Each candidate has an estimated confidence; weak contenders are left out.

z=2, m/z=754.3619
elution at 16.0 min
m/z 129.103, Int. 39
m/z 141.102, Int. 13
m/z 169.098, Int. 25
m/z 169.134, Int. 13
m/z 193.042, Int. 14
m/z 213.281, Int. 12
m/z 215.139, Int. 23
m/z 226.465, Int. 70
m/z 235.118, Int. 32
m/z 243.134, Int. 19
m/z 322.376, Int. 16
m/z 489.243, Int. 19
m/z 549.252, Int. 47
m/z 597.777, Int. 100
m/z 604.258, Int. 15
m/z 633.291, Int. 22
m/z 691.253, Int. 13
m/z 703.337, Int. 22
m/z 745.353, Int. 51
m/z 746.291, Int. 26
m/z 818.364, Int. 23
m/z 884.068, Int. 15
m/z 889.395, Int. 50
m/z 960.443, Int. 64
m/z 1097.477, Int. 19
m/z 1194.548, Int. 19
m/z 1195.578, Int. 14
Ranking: {"EIAPHAADVDENAR": "99%"}
Mods: none
Elemental formula: C62H98N20O24
Precursor error: +2.0 ppm
Share of listed intensity explained: 71%
Cleavages seen: 9 of 13
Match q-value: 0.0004
Order not shown by the fragments: E1-I2, E11-R14
Ion assignments: y4 = 489.24, y5 +D = 604.26, y6 +V = 703.34, y7 +D = 818.36, y8 +A = 889.40, y9 +A = 960.44, y10 +H = 1097.48, y10²⁺ = 549.25, y11 +P = 1194.55, y11²⁺ = 597.78, y12²⁺ +A = 633.29, b2 +EI = 243.13, a2 = 215.14, precursor-H2O²⁺ = 745.35, internal AP-CO = 141.10, internal AP = 169.10, internal PH = 235.12

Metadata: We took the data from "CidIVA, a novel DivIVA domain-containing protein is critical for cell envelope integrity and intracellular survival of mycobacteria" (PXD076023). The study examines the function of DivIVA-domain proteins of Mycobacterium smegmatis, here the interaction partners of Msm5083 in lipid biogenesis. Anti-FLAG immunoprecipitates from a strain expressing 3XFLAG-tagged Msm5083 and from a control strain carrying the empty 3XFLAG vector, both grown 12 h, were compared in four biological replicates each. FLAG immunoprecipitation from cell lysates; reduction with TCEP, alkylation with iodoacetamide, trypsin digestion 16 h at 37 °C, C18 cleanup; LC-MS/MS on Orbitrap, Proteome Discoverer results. Conditions of this sample: organism: Mycobacterium smegmatis; material: cell lysate immunoprecipitate; treatment: anti-FLAG pull-down; time: 12 h growth. The proteins had been digested by trypsin. Spectra were acquired by HCD fragmentation; the instrument was orbitrap.